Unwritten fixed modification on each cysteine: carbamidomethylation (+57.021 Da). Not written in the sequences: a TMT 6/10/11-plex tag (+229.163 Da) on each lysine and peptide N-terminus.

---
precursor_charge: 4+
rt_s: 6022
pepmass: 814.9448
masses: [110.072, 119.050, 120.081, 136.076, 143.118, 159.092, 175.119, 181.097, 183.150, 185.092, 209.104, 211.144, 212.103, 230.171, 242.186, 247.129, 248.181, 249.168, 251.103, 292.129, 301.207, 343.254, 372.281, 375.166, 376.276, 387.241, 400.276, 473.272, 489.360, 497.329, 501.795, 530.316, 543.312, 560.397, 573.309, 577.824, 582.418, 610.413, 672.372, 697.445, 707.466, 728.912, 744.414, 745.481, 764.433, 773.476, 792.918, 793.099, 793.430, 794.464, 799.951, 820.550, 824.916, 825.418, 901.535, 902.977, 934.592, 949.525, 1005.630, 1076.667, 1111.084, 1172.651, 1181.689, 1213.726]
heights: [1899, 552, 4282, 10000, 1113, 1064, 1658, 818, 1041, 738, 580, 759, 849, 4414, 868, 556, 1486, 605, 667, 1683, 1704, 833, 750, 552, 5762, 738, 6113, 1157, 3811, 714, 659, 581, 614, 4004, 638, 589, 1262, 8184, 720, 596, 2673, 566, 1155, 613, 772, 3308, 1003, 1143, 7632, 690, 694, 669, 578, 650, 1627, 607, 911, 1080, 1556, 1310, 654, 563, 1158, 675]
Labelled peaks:
y1 +K	376.276
y2 +L	489.360
y3 +A	560.397
y4 +F	707.466
y5 +L	820.550
y6 +N	934.592
y7 +A	1005.630
y8 +A	1076.667
y9 +H	1213.726
y14²⁺	902.977
b1 +A	301.207
b2 +V	400.276
b3 +P	497.329
b4 +I	610.413
b5 +Y	773.476
b6 +Q	901.535
b9-H2O	1172.651
a2	372.281
a4	582.418
a5	745.481
int. PI-CO	183.150
int. HA	209.104
int. PI	211.144
int. SY	251.103
int. YQ	292.129
Imm-H	110.072
Imm-F	120.081
Imm-Y	136.076
tag ion	230.171
What it could be:
- AVPIYQTTSYVFEDAEHAANLFALK	90%
Mods: only the fixed ones; Formula: C146[13C]8H232N32[15N]2O43; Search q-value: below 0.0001; Protein match: O-acetylhomoserine/O-acetylserine sulfhydrylase (Synpcc7942_0370, Q31RB7); Location: 24-48; Species: Synechococcus elongatus; Measured neutral mass: 3255.750 Da; Order not fixed by the main ion series: T7-V11, F12-E16

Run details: The sample under study is from Synechococcus elongatus PCC 7942 = FACHB-805. Sample details: strain: PCC 7942; method: TMT labelling, nanoLC-MS/MS Q Exactive HF-X, HCD DDA; mixed conditions: uninduced, 2 h induced, 4 h induced degron system (3 replicates each). Proteolytic enzyme: trypsin.